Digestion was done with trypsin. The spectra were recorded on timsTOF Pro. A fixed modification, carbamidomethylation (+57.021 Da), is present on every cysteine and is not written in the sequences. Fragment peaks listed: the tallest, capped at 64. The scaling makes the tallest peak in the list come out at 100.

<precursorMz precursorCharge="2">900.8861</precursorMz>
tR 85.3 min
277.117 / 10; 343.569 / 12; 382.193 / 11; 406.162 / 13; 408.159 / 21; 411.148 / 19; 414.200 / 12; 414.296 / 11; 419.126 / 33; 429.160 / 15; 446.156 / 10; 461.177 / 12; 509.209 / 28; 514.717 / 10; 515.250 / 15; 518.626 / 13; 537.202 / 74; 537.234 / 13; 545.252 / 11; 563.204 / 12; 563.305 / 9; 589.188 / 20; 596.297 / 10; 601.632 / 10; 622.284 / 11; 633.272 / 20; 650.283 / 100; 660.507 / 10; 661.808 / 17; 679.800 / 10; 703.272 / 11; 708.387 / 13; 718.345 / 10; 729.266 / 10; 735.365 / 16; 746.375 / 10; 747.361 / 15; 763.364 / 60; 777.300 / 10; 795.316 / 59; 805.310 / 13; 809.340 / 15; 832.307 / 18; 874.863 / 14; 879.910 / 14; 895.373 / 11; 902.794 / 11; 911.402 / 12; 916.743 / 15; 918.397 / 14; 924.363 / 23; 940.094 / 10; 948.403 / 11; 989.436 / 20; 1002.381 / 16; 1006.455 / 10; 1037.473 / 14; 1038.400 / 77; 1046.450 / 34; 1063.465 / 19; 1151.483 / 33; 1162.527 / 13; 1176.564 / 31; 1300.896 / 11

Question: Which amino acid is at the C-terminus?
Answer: That is threonine (T).

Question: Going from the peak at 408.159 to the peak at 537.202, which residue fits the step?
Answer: The separation is 129.043, consistent with glutamate (E) at residue mass 129.043.

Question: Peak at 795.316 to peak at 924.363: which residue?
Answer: gap=129.047; residue=glutamate (E); residue mass=129.043

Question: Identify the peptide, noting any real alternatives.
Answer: MEFEILNEGLCEEST (confident)

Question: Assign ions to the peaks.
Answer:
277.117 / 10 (int. EF); 343.569 / 12 (n/a); 382.193 / 11 (n/a); 406.162 / 13 (int. EFE); 408.159 / 21 (b3+); 411.148 / 19 (n/a); 414.200 / 12 (int. LNEG); 414.296 / 11 (n/a); 419.126 / 33 (n/a); 429.160 / 15 (n/a); 446.156 / 10 (n/a); 461.177 / 12 (n/a); 509.209 / 28 (a4+); 514.717 / 10 (n/a); 515.250 / 15 (n/a); 518.626 / 13 (n/a); 537.202 / 74 (b4+); 537.234 / 13 (n/a); 545.252 / 11 (n/a); 563.204 / 12 (n/a); 563.305 / 9 (n/a); 589.188 / 20 (n/a); 596.297 / 10 (n/a); 601.632 / 10 (n/a); 622.284 / 11 (n/a); 633.272 / 20 (n/a); 650.283 / 100 (b5+); 660.507 / 10 (n/a); 661.808 / 17 (n/a); 679.800 / 10 (n/a); 703.272 / 11 (n/a); 708.387 / 13 (n/a); 718.345 / 10 (n/a); 729.266 / 10 (n/a); 735.365 / 16 (n/a); 746.375 / 10 (n/a); 747.361 / 15 (n/a); 763.364 / 60 (b6+); 777.300 / 10 (y7-H2O+); 795.316 / 59 (y7+); 805.310 / 13 (n/a); 809.340 / 15 (n/a); 832.307 / 18 (n/a); 874.863 / 14 (n/a); 879.910 / 14 (n/a); 895.373 / 11 (n/a); 902.794 / 11 (n/a); 911.402 / 12 (n/a); 916.743 / 15 (n/a); 918.397 / 14 (n/a); 924.363 / 23 (y8+); 940.094 / 10 (n/a); 948.403 / 11 (n/a); 989.436 / 20 (b8-NH3+); 1002.381 / 16 (n/a); 1006.455 / 10 (b8+); 1037.473 / 14 (n/a); 1038.400 / 77 (y9+); 1046.450 / 34 (b9-NH3+); 1063.465 / 19 (b9+); 1151.483 / 33 (y10+); 1162.527 / 13 (n/a); 1176.564 / 31 (b10+); 1300.896 / 11 (n/a)

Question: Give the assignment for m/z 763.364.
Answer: For m/z 763.364, the assignment is b6+: the first 6 residues (MEFEIL), charge 1+.

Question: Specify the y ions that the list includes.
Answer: y7, y8, y9 and y10.